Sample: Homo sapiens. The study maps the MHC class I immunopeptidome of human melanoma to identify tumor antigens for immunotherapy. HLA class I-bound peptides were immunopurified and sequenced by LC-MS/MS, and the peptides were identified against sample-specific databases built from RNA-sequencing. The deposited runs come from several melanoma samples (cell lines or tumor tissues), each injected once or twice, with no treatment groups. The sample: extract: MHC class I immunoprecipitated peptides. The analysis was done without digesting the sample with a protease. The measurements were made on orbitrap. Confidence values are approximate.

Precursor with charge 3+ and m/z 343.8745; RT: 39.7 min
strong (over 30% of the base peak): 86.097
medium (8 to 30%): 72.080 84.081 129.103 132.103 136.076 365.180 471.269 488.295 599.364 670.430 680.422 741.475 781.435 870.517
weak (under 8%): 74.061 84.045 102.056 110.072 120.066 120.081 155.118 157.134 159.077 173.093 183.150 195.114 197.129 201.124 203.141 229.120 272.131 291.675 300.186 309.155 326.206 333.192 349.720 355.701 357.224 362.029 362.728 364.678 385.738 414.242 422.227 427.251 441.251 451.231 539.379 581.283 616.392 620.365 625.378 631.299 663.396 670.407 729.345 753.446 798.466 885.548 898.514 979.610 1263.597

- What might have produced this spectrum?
  * RLSNKVEAI, probability 99%

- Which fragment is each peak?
  132.103 (y1), 203.141 (y2), 357.224 (b3), 471.269 (b4), 599.364 (b5), 300.186 (b5(2+)), 349.720 (b6(2+)), 414.242 (b7(2+)), 898.514 (b8), 291.675 (b5-NH3(2+)), 680.422 (b6-H2O), 441.251 (b8-NH3(2+)), 870.517 (a8), 201.124 (int. LS), 229.120 (int. VE), 72.080 (immonium V), 84.045 (immonium E-H2O), 84.081 (immonium K-NH3), 86.097 (immonium L/I), 102.056 (immonium E)

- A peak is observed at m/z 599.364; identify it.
  The peak at m/z 599.364 comes from b5, that is, the first 5 residues (RLSNK), charge 1+.